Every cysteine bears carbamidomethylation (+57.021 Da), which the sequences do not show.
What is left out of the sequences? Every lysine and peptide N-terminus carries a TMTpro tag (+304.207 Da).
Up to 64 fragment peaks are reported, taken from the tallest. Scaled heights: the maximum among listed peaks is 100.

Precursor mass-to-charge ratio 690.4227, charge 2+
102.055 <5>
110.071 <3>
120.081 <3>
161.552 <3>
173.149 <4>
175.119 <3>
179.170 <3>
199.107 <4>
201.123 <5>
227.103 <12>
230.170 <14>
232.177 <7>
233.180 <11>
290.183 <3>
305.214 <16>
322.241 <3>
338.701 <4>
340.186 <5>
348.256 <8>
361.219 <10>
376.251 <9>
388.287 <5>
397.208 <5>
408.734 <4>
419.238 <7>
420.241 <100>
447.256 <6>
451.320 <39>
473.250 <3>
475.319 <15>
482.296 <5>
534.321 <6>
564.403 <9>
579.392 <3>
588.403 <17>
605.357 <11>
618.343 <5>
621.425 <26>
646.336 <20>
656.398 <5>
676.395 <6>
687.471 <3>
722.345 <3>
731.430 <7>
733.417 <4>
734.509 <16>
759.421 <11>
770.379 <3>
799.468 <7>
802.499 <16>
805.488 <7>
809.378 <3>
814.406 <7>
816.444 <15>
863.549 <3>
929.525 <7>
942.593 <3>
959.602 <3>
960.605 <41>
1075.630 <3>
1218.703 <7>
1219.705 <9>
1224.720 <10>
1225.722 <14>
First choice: DPELGLK
Probability: 0.99
Modified residues: only the fixed ones | Elemental formula: C50[13C]14H108N10[15N]4O18 | Theoretical neutral mass: 1378.8317 Da | Precursor mass error: -0.6 ppm | Intensity explained: 55% | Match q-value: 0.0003 | Species: Homo sapiens
Labelled peaks: 102.055 = imm E; 199.107 = PE-CO internal; 227.103 = PE internal; 305.214 = cleaved tag; 340.186 = PEL internal; 397.208 = PELG internal; 420.241 = b1; 451.320 = y1; 564.403 = y2; 618.343 = a3; 621.425 = y3; 646.336 = b3; 731.430 = a4; 734.509 = y4; 759.421 = b4; 816.444 = b5; 863.549 = y5; 929.525 = b6; 942.593 = y6-H2O; 960.605 = y6

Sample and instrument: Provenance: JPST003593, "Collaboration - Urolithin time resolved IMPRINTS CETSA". The sample analysed here came from Homo sapiens. Recorded for this sample: strain: HEK293; material: cells; fraction: 8. Protease for the digest: trypsin. Setup: Q Exactive, HCD.